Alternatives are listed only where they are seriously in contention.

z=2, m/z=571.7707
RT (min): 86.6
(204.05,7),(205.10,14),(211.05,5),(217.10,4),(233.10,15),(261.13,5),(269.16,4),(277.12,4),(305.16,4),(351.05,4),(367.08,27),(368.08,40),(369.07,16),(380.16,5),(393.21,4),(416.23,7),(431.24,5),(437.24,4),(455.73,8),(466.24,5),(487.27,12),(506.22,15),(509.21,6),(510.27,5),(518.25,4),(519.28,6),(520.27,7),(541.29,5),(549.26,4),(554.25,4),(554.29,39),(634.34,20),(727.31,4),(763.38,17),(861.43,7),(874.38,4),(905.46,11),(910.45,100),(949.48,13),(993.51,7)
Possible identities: {"TMFEFAFHL": "99%"}
Modified residues: none
Formula: C56H75N11O13S
Matched intensity: 50%
From protein: StAR-related lipid transfer protein 3 (STARD3, Q14849)
Organism: Homo sapiens
Neutral mass: 1141.527 Da
Order not shown by the fragments: T1-M2
Labelled peaks:
205.10 a2+
233.10 b2+
269.16 y2+
277.12 internal FE
380.16 b3+
416.23 y3+
455.73 y7++
487.27 y4+
506.22 b8++
509.21 b4+
634.34 y5+
727.31 b6+
763.38 y6+
874.38 b7+
910.45 y7+

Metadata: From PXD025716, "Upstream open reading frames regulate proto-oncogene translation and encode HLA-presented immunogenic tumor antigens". The analysed material came from Homo sapiens. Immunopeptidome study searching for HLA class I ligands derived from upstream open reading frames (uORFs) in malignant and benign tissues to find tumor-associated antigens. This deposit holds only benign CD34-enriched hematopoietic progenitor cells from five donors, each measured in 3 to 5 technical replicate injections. Conditions of this sample: material: CD34-enriched hematopoietic progenitor cells from mobilized blood; clinical group: benign (no hematological malignancy); extract: HLA class I peptides (W6/32 immunoaffinity); method: nano-LC-MS/MS, Orbitrap Fusion Lumos, CID, positive. Measurement was carried out with no protease digestion. Fragmentation was done with CID.